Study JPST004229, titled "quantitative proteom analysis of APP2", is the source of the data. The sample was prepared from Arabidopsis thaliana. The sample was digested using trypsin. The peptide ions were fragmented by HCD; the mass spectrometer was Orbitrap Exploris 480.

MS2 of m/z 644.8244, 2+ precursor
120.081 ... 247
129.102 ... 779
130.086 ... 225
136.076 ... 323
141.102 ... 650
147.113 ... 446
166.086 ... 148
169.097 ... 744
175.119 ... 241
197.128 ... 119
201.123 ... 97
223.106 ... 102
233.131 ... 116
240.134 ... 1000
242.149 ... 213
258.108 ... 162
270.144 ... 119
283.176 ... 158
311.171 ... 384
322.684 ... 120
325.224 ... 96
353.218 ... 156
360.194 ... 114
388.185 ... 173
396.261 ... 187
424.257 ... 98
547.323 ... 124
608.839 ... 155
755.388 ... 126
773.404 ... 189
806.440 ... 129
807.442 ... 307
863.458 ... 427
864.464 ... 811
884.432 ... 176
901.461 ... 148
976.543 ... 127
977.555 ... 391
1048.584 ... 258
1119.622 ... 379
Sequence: (-17.03)-QYIQEPATVEK
Estimated confidence: 90%
Formula: C58H89N13O20
Precursor mass error: -0.3 ppm
Backbone bonds with an ion: 4 of 10
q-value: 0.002
Residues the ladder does not order: Q1-I3, P6-E10
Peak assignments: 147.113 y1, 322.684 y6++, 773.404 y7, 901.461 y8, 388.185 b3, 129.102 y1-H2O, 130.086 y1-NH3, 755.388 y7-H2O, 884.432 y8-NH3, 360.194 a3, 136.076 imm(Y)
Further peaks fit a co-eluting peptide: APAALGPYSQAIK [z=2] - 169.097 b2, 240.134 b3, 311.171 b4, 424.257 b5, 806.440 y7, 863.458 y8, 976.543 y9